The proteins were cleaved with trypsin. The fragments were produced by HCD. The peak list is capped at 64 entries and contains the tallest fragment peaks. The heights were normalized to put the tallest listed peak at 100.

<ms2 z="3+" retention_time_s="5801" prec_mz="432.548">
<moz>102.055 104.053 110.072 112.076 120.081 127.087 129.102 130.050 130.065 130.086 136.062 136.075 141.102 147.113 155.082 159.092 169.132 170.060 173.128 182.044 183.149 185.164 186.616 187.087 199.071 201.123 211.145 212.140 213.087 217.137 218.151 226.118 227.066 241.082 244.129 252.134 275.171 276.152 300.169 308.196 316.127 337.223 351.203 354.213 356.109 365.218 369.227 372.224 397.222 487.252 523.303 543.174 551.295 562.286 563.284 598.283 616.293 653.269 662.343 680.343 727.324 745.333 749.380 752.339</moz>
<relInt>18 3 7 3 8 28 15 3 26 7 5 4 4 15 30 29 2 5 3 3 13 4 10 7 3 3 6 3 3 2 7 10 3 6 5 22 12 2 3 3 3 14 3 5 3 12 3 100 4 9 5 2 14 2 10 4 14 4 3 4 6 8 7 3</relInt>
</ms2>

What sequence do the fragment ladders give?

The neutral mass of the precursor (m/z 432.548, 3+) is 1294.622 Da.

y ions read from the C-terminal end; the starting point is water plus a proton (19.018):
y1 147.113: +128.095 = K
y2 218.151: +71.038 = A
y3 275.171: +57.020 = G
y4 372.224: +97.053 = P
y5 487.252: +115.028 = D
y6 616.293: +129.041 = E
y7 745.333: +129.040 = E
What remains between the final y ion and the whole peptide (MH+)? 550.30 = an open gap

b series from the N-terminal end, starting value H+ (1.007):
b2 155.082: +154.075 = possibly G + P
b3 252.134: +97.052 = P
b4 365.218: +113.084 = L/I
b5 551.295: +186.077 = W
b6 680.343: +129.048 = E

These singly charged ions give only part of the sequence: (154.075 Da)PLWEEDPGAK. L = Leu or Ile.

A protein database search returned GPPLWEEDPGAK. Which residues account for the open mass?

Gap 154.075 -> GP (154.074)
Whole peptide: calculated 1294.619 Da, measured 1294.622.

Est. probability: 0.99
Fragment ions: 102.055 imm. E, 127.087 a2, 129.102 y1-H2O, 130.086 y1-NH3, 147.113 y1, 155.082 b2, 159.092 imm. W, 183.149 internal PL-CO, 186.616 y4++, 201.123 y2-NH3, 211.145 internal PL, 213.087 internal DP, 218.151 y2, 226.118 internal PGA, 244.129 y5++, 252.134 b3, 275.171 y3, 300.169 internal LW, 308.196 internal PPL, 316.127 internal WE, 337.223 a4, 354.213 y4-H2O, 365.218 b4, 372.224 y4, 397.222 internal PLW, 487.252 y5, 523.303 a5, 551.295 b5, 598.283 y6-H2O, 616.293 y6, 680.343 b6, 727.324 y7-H2O, 745.333 y7